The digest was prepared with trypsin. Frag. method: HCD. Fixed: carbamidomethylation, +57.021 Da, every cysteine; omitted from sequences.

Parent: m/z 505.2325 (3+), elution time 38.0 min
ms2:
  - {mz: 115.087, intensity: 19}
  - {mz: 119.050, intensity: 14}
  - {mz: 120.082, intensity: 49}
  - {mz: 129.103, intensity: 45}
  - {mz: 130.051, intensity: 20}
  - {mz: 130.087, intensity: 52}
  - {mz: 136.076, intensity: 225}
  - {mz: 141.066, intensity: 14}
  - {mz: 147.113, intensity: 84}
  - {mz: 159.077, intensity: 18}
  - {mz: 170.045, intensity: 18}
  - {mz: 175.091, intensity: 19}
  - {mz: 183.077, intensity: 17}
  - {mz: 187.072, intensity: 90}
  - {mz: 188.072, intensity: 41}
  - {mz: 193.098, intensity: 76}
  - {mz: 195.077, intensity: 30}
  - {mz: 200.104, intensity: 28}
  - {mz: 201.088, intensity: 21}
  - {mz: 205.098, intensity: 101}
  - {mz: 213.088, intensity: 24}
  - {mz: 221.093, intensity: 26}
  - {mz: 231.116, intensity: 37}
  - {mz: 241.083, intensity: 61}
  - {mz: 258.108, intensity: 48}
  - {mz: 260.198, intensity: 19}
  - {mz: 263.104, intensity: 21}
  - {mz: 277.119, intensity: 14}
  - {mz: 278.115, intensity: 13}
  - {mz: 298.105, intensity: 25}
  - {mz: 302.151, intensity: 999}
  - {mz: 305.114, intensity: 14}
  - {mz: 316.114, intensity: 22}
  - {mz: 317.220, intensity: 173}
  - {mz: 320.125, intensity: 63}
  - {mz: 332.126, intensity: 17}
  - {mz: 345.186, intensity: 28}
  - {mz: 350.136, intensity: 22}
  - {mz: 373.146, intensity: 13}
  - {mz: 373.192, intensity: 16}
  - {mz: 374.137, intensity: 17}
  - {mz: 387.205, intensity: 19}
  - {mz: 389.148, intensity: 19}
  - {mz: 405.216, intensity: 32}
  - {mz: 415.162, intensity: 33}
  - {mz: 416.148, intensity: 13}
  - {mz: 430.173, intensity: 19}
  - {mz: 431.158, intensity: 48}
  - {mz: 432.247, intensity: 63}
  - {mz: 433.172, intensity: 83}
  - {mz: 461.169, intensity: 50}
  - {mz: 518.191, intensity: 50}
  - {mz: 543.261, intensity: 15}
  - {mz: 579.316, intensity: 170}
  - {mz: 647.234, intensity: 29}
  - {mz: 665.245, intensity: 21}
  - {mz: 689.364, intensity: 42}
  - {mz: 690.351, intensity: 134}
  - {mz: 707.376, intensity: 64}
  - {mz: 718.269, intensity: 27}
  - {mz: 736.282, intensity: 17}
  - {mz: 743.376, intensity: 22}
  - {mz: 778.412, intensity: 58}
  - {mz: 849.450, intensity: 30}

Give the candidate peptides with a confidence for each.
EEGYGEAAQFDGLK
Conf.: very strong

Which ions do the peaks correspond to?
{"120.082": "imm. F", "129.103": "y1-H2O", "130.087": "y1-NH3", "136.076": "imm. Y", "147.113": "y1", "159.077": "int(EG-CO)", "183.077": "int(EA-H2O)", "187.072": "int(EG)", "193.098": "int(GY-CO)", "200.104": "int(AQ)", "201.088": "int(EA)", "221.093": "int(GY)", "241.083": "b2-H2O", "258.108": "int(GEA)", "260.198": "y2", "263.104": "int(FD)", "278.115": "int(GYG)", "298.105": "b3-H2O", "316.114": "b3", "317.220": "y3", "320.125": "int(FDG)", "332.126": "int(EGY-H2O)", "345.186": "y6-H2O²⁺", "350.136": "int(EGY)", "432.247": "y4", "461.169": "b4-H2O", "518.191": "b5-H2O", "579.316": "y5", "647.234": "b6-H2O", "665.245": "b6", "689.364": "y6-H2O", "690.351": "y6-NH3", "707.376": "y6", "718.269": "b7-H2O", "736.282": "b7", "778.412": "y7", "849.450": "y8"}